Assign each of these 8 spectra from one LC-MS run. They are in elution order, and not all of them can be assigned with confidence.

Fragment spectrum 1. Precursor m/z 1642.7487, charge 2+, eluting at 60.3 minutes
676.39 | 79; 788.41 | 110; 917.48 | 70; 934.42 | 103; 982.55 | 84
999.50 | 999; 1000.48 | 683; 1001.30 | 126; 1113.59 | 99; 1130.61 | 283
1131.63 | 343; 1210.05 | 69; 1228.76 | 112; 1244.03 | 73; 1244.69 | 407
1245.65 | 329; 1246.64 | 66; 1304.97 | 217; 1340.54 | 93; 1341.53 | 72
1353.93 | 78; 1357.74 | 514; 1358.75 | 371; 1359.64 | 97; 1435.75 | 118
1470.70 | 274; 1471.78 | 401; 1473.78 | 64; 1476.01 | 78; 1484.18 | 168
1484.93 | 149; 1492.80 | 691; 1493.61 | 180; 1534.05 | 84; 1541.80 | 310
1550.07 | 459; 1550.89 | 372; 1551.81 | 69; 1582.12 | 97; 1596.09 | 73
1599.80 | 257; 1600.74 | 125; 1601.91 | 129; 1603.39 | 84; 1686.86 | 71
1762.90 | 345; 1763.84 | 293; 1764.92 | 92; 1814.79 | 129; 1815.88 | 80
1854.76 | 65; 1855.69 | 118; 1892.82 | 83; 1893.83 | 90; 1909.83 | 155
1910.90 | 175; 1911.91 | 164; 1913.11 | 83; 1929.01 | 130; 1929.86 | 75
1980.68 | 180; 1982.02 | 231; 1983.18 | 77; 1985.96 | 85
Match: ADNNFN(deam)KEQQNAFYEILNMPNLNEEQR (confidence 25%) or ADNNFNKEQQNAFYEILNMPN(deam)LNEEQR (confidence 20%) or ADNNFNKEQQN(deam)AFYEILNMPNLNEEQR (confidence 10%) or ADNNFNKEQQNAFYEILN(deam)MPNLNEEQR (confidence 10%) or something else (confidence 35%)
Localization is not certain.
Identified fragments, taking the likeliest candidate: 788.41 [y6 or b7-NH3], 917.48 [b8-NH3], 934.42 [b8], 999.50 [y8], 1000.48 [y8 isotope], 1113.59 [y9-NH3], 1130.61 [y9], 1244.69 [y10], 1245.65 [y10 isotope], 1340.54 [y11-NH3], 1341.53 [y11-NH3 isotope], 1357.74 [y11], 1358.75 [y11 isotope], 1435.75 [y23++], 1470.70 [y12], 1492.80 [y24++], 1550.07 [y25++], 1599.80 [y13], 1600.74 [y13 isotope], 1762.90 [y14], 1763.84 [y14 isotope], 1814.79 [b15], 1815.88 [b15 isotope], 1909.83 [y15 or b16-H2O]

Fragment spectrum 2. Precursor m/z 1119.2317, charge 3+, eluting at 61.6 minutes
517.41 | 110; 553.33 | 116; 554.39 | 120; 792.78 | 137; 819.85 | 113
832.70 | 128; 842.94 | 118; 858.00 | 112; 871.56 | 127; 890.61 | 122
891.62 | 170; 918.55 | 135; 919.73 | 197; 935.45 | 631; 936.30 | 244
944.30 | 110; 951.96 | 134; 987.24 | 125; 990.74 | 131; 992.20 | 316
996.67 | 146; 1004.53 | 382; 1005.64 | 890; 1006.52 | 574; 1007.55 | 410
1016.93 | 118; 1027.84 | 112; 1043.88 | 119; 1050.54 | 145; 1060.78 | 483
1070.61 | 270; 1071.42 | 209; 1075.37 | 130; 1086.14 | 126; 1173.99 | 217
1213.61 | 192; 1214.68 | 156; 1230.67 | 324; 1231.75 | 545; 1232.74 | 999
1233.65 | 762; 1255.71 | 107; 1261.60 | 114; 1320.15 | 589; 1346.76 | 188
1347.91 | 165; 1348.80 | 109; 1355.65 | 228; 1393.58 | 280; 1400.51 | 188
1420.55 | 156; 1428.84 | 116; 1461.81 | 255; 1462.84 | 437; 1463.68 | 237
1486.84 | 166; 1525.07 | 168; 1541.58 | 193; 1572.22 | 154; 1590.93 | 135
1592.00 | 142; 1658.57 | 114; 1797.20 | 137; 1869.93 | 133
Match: EQQNAFYEILHLPNLNEEQRN(-nh3)GFIQSLK (confidence 20%) or EQQNAFYEILHLPNLNEEQ(-nh3)RNGFIQSLK (confidence 5%) or something else (confidence 75%)
Localization is not certain.
Identified fragments, taking the likeliest candidate: 553.33 [b5-H2O], 871.56 [y8-H2O], 935.45 [y16++], 992.20 [y17++], 1027.84 [b17++ or y26-H2O+++], 1060.78 [y18++], 1173.99 [y20++], 1320.15 [y22++], 1355.65 [b11-H2O], 1393.58 [y23++], 1428.84 [y24++], 1486.84 [b12], 1869.93 [y16]

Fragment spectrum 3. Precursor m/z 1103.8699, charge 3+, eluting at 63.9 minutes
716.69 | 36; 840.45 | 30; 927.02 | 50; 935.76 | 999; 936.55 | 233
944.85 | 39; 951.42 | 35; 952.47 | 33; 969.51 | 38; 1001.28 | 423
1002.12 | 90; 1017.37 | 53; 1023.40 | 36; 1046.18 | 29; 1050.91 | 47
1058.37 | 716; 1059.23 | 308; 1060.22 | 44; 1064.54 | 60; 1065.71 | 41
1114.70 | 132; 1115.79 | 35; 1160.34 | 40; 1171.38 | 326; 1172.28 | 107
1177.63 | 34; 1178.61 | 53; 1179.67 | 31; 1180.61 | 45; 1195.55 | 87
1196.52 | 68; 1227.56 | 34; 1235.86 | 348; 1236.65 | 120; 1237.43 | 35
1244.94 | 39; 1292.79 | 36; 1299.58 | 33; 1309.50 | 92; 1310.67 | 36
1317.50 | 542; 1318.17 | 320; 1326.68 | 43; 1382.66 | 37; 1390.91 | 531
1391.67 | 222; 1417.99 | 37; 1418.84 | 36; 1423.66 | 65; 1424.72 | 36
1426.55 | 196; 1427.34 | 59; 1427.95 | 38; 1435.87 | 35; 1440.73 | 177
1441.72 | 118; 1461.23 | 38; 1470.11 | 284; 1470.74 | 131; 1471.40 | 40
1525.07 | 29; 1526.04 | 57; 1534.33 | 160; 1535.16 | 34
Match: DQQSAFYEILNMPNLNEEQRN(-nh3)GFIQSLK (confidence 10%) or DQQSAFYEILNMPN(-nh3)LNEEQRNGFIQSLK (confidence 10%) or DQQSAFYEILNMPNLN(-nh3)EEQRNGFIQSLK (confidence 10%) or DQQSAFYEILNMPNLNEEQ(-nh3)RNGFIQSLK (confidence 5%) or something else (confidence 65%)
Localization is not certain.
Identified fragments, taking the likeliest candidate: 840.45 [b7], 935.76 [y16++], 969.51 [b8], 1001.28 [y17++], 1058.37 [y18++], 1064.54 [b9-H2O], 1065.71 [b9-H2O isotope], 1114.70 [y19++], 1171.38 [y20++], 1177.63 [b10-H2O], 1178.61 [b10-NH3], 1179.67 [b10-NH3 isotope], 1195.55 [b10], 1196.52 [b10 isotope], 1235.86 [y21++], 1309.50 [b11], 1310.67 [b11 isotope], 1317.50 [y22++], 1390.91 [y23++], 1423.66 [b12-NH3], 1424.72 [b12-NH3 isotope], 1426.55 [y24++], 1440.73 [b12], 1441.72 [b12 isotope], 1470.11 [y25++]

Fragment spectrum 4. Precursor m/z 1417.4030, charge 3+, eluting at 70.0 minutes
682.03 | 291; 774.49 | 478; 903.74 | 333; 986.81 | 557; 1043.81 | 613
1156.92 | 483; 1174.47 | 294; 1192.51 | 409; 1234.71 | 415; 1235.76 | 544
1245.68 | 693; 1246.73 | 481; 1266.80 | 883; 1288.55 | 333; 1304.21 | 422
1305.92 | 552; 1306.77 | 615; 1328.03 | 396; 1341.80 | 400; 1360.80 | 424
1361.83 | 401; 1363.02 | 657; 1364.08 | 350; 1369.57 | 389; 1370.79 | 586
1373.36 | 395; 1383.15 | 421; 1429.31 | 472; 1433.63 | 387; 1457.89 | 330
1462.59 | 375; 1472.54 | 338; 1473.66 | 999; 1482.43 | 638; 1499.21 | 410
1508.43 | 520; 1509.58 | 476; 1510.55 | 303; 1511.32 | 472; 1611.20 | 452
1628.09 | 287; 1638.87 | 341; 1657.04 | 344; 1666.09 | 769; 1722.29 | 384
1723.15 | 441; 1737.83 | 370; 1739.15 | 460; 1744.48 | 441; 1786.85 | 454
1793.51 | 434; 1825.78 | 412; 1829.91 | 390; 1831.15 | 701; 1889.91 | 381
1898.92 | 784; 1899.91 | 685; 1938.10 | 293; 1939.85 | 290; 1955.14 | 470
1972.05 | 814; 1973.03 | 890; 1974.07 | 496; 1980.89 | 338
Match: LNLIHSEISNLAGFEVEAIINPTNADIDLKDDLGNTLEK picked at isotope +1 (confidence 70%) or LNLIHSEISNLAGFEVEAIIN(deam)PTNADIDLKDDLGNTLEK (confidence 5%) or LNLIHSEISNLAGFEVEAIINPTN(deam)ADIDLKDDLGNTLEK (confidence 5%) or something else (confidence 20%)
Protein's organism: Homo sapiens
Identified fragments, taking the likeliest candidate: 682.03 [b13++], 774.49 [y7], 1043.81 [y19++ or y29+++], 1156.92 [y21++], 1192.51 [y22++], 1234.71 [b11], 1245.68 [y11], 1246.73 [y11 isotope], 1305.92 [b12 or y24++], 1360.80 [y12], 1361.83 [y12 isotope], 1370.79 [y25++], 1473.66 [y13], 1508.43 [y28++], 1638.87 [b15], 1722.29 [y32++], 1737.83 [b16], 1786.85 [y33++], 1829.91 [y34++], 1898.92 [y35++], 1938.10 [b18], 1955.14 [y36++], 1972.05 [y18], 1973.03 [y18 isotope]

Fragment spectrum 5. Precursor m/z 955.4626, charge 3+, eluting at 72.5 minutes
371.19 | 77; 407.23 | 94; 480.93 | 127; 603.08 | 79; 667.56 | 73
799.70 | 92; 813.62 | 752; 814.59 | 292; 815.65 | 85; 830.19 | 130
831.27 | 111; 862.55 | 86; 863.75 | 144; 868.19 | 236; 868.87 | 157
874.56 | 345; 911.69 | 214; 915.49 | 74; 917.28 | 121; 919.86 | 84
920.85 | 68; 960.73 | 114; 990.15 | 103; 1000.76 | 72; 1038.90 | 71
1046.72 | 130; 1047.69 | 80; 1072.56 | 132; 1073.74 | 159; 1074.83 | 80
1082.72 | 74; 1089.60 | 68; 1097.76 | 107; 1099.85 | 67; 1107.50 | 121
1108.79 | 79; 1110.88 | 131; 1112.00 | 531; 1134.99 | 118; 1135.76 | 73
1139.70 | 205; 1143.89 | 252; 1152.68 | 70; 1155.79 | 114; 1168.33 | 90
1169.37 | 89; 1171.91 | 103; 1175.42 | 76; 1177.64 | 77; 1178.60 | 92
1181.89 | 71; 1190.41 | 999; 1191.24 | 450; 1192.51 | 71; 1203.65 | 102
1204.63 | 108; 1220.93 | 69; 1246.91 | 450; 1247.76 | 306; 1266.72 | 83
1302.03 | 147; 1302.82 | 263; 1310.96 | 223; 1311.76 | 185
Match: IEQLCSGAAYCQFMDMLFPGSIALKK (confidence 90%)
Precursor error: -4.2 ppm
Protein's organism: Homo sapiens
Identified fragments: 371.19 [b3], 480.93 [y9++], 603.08 [y11++], 799.70 [y14++], 813.62 [y8], 814.59 [y8 isotope], 863.75 [y15++], 960.73 [y9], 1073.74 [y10], 1074.83 [y10 isotope], 1139.70 [y21++ or b11], 1203.65 [b22++], 1204.63 [y11], 1302.82 [y12-NH3 or y24-H2O++]

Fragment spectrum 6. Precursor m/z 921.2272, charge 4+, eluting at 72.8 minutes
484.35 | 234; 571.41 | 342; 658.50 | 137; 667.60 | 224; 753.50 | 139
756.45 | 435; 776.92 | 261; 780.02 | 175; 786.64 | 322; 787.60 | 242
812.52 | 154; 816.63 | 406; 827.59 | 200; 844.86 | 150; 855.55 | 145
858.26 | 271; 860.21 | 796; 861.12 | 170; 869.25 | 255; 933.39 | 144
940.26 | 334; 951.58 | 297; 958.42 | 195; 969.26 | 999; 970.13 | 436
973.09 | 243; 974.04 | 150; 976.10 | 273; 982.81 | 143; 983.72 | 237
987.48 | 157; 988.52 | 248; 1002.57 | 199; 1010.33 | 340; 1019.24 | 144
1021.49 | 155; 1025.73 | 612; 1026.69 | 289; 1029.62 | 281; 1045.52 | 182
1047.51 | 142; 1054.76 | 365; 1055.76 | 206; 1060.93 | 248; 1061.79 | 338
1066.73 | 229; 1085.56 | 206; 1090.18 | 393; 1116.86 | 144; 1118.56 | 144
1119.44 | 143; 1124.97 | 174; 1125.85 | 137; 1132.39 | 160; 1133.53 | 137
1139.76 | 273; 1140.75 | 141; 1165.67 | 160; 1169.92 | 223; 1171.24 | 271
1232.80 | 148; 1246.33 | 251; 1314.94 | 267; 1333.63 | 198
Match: AQAALQAVNSVQSGNLALAASAAAVDAGMAMAGQSPVLR picked at isotope +1 (confidence 90%)
Protein's organism: Homo sapiens
Identified fragments: 484.35 [y4], 571.41 [y5], 753.50 [b8], 756.45 [y7], 827.59 [y8], 940.26 [b20++], 958.42 [y9], 973.09 [y21++], 983.72 [b21++], 1010.33 [b22-H2O++], 1019.24 [b22++], 1029.62 [y10 or y22++], 1054.76 [b23++], 1090.18 [b24++], 1139.76 [b25++], 1232.80 [b27++], 1314.94 [y28++]

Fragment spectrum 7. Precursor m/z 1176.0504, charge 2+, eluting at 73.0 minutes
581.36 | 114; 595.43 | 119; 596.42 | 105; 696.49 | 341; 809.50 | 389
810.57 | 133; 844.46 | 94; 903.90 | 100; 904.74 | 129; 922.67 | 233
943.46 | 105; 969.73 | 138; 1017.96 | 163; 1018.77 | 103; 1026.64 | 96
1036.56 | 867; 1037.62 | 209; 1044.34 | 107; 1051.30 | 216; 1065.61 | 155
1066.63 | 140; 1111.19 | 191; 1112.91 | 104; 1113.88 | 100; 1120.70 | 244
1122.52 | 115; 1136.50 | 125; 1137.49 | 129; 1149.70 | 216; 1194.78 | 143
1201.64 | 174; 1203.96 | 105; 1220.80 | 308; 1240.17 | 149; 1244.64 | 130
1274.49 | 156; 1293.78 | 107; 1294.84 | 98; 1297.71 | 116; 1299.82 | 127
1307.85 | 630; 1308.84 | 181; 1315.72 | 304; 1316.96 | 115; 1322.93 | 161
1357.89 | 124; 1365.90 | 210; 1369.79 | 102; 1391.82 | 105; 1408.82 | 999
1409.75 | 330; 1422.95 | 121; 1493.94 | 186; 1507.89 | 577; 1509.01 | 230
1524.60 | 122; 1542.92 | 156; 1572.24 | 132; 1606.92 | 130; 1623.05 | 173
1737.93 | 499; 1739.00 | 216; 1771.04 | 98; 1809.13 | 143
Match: SYYEAN(deam)DVTSAINIIDEAFSK (confidence 98%)
Precursor error: +0.4 ppm
Protein's organism: Homo sapiens
Identified fragments: 581.36 [y5], 696.49 [y6], 809.50 [y7], 810.57 [y7 isotope], 844.46 [b7], 922.67 [y8], 943.46 [b8], 969.73 [y18++], 1036.56 [y9], 1037.62 [y9 isotope], 1051.30 [y19++], 1149.70 [y10], 1220.80 [y11], 1297.71 [b12-H2O], 1307.85 [y12], 1308.84 [y12 isotope], 1315.72 [b12], 1391.82 [y13-NH3], 1408.82 [y13], 1409.75 [y13 isotope], 1507.89 [y14], 1509.01 [y14 isotope], 1542.92 [b14], 1623.05 [y15], 1737.93 [y16], 1739.00 [y16 isotope], 1771.04 [b16], 1809.13 [y17]

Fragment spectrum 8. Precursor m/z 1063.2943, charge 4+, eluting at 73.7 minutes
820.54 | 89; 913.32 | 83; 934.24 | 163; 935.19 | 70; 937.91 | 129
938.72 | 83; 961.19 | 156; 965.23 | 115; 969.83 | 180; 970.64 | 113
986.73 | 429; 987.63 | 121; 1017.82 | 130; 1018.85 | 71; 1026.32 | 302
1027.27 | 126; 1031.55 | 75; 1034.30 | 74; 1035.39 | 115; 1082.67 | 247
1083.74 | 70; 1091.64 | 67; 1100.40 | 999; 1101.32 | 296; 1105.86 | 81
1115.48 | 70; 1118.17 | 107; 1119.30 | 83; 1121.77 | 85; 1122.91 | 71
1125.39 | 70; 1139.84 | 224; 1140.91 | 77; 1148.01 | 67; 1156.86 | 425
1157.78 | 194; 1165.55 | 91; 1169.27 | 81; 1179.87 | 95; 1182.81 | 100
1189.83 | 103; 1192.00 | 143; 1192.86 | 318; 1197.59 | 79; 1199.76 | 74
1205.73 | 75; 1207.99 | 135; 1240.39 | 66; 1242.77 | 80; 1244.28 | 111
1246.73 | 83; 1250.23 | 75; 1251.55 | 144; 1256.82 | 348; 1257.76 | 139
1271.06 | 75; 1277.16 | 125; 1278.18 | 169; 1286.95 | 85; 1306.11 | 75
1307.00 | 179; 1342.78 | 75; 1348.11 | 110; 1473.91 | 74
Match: LNLIHSEISN(deam)LAGFEVEAIINPTNADIDLKDDLGNTLEK (confidence 30%) or LN(deam)LIHSEISNLAGFEVEAIINPTNADIDLKDDLGNTLEK (confidence 30%) or LNLIHSEISNLAGFEVEAIIN(deam)PTNADIDLKDDLGNTLEK (confidence 10%) or LNLIHSEISNLAGFEVEAIINPTNADIDLKDDLGN(deam)TLEK (confidence 5%) or something else (confidence 25%)
Localization is not certain.
Identified fragments, taking the likeliest candidate: 820.54 [b15++], 986.73 [y18++], 1026.32 [b19++], 1100.40 [y20++], 1156.86 [y21++], 1256.82 [y23++], 1306.11 [y24++], 1342.78 [y12-H2O], 1473.91 [y13]

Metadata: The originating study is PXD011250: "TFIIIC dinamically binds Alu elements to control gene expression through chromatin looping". Organism(s): Homo sapiens. The sample: extract: chromatin immunoprecipitation, on-bead tryptic digest. Proteolysis: trypsin. Peptides were fragmented with CID and the spectra were recorded on LTQ Orbitrap Velos. Fragments were measured at unit resolution, so match them within 0.5 m/z.